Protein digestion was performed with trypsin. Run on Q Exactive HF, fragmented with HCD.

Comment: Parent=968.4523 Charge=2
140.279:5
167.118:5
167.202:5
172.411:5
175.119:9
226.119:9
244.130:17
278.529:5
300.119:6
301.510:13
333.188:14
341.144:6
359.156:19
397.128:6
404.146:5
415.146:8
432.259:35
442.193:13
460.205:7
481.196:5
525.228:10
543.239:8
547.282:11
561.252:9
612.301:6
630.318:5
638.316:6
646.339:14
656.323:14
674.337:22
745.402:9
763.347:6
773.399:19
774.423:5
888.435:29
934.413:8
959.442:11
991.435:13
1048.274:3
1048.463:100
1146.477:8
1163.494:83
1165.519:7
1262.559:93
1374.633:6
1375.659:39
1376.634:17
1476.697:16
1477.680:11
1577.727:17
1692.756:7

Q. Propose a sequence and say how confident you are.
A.
- KDDTTIVDGGGNSEDVTGR 95%

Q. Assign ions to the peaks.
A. 175.119 y1 | 226.119 b2-H2O | 244.130 b2 | 333.188 y3 | 341.144 b3-H2O | 359.156 b3 | 432.259 y4 | 442.193 b4-H2O | 460.205 b4 | 543.239 b5-H2O | 547.282 y5 | 561.252 b5 | 646.339 a6 | 656.323 b6-H2O | 674.337 b6 | 763.347 y7 | 773.399 b7 | 888.435 b8 | 934.413 y9 | 959.442 prec-H2O²⁺ | 991.435 y10 | 1048.463 y11 | 1146.477 y12-NH3 | 1163.494 y12 | 1262.559 y13 | 1375.659 y14 | 1476.697 y15 | 1577.727 y16 | 1692.756 y17

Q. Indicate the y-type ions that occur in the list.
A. y1, y3, y4, y5, y7, y9, y10, y11, y12, y13, y14, y15, y16 and y17.

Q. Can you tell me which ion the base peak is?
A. mz=1048.463; ion=y11; description=the last 11 residues (GGGNSEDVTGR), charge 1+

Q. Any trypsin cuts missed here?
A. 1 left uncut: after K1.